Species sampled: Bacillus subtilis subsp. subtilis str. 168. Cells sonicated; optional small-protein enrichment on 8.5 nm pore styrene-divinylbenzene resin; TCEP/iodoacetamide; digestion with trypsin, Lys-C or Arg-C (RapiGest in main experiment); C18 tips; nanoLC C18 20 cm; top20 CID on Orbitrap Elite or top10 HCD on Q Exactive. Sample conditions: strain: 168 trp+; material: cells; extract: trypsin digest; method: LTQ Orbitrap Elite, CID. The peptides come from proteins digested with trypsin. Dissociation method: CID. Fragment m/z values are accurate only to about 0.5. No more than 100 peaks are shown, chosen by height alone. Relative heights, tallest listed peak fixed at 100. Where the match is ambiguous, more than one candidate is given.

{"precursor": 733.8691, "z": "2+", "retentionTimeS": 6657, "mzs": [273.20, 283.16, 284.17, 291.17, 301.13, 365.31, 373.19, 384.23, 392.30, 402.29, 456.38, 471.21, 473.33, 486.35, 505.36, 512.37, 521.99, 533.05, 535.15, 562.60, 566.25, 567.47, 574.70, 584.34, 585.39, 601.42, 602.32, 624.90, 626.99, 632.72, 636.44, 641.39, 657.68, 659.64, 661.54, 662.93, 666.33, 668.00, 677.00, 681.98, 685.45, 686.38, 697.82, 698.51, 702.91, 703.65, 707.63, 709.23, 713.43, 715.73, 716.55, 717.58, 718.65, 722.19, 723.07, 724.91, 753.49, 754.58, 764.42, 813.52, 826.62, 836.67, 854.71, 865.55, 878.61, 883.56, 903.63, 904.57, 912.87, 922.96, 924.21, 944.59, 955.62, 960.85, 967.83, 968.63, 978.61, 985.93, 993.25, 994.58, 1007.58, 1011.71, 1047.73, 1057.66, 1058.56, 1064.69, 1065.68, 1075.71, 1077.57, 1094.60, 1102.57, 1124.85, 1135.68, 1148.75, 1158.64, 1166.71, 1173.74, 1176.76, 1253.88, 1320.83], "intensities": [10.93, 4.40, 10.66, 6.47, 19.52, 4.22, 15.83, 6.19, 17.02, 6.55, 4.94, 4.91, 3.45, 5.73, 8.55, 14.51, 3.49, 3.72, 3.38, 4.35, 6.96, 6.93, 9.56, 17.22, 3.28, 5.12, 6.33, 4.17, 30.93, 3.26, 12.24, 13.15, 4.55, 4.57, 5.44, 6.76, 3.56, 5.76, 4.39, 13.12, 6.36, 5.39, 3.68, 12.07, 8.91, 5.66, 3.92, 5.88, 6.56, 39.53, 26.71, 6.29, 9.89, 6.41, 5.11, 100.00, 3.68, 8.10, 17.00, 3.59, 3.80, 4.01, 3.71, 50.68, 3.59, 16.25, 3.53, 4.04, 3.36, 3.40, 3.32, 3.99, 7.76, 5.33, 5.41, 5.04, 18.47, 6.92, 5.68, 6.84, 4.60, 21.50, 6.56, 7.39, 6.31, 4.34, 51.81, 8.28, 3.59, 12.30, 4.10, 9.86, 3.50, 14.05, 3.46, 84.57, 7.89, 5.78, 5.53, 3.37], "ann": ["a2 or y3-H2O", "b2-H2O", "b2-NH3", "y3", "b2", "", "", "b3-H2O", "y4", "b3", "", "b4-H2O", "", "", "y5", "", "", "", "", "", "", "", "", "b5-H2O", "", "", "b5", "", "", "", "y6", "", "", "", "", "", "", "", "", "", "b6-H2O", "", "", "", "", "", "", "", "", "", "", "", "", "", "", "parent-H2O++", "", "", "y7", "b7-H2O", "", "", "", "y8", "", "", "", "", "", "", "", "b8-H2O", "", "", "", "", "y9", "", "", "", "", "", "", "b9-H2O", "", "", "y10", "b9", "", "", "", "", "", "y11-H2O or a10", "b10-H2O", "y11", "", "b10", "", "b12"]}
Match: NWTSLTQMLTSGK 99%
Mods: none | Formula: C63H103N17O21S | Calculated monoisotopic mass: 1465.7235 Da | Mass error: +0.1 ppm | Matched intensity: 49% | Cleavages seen: 10 of 12 | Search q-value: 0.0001 | From protein: Deferrochelatase (efeB, P39597) | Protein's organism: Bacillus subtilis | Residues the ladder does not order: N1-W2, S11-G12